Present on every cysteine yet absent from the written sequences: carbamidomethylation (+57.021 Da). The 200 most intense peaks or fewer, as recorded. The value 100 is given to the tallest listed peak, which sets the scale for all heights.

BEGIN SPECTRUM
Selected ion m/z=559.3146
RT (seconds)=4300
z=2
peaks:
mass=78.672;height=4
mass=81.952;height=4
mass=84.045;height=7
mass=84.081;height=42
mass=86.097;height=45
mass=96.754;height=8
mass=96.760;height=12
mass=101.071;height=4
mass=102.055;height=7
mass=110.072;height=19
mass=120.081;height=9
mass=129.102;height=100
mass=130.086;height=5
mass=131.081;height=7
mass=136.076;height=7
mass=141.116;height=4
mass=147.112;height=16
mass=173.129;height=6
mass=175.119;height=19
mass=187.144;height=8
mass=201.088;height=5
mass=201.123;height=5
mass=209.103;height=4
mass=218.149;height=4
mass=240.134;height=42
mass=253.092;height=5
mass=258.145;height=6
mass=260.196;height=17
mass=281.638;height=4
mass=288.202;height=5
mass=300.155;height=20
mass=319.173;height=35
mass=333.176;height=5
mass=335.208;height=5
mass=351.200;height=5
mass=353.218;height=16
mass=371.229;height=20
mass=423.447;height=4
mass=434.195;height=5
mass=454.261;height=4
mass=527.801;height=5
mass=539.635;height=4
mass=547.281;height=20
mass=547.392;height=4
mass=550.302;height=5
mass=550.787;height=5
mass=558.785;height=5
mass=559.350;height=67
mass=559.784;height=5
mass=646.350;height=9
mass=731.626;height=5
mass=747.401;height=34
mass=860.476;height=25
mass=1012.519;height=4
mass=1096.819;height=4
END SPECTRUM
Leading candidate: EKLTVIDGSR, 99%
Modifications: none | Molecular formula: C47H84N14O17 | Calculated mass: 1116.6139 Da | Error: +0.7 ppm | Explained intensity: 47% | Cleavages seen: 7 of 9 | Stretches of unproven order: E1-K2, G8-S9
Marked peaks:
immonium E-H2O 84.05
immonium K-NH3 84.08
immonium L/I 86.10
a1 102.06
int. TV-CO 173.13
y1 175.12
int. TV 201.12
b2-H2O 240.13
b2 258.15
y3 319.17
b3-H2O 353.22
b3 371.23
y4 434.20
b4-H2O 454.26
y5 547.28
precursor-H2O++ 550.30
y6 646.35
y7 747.40
y8 860.48

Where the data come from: Taxon: Trichoplax sp. H2. Conditions of this sample: material: whole animals. The peptides result from digestion with trypsin. Instrument: Q Exactive (fragmentation by HCD).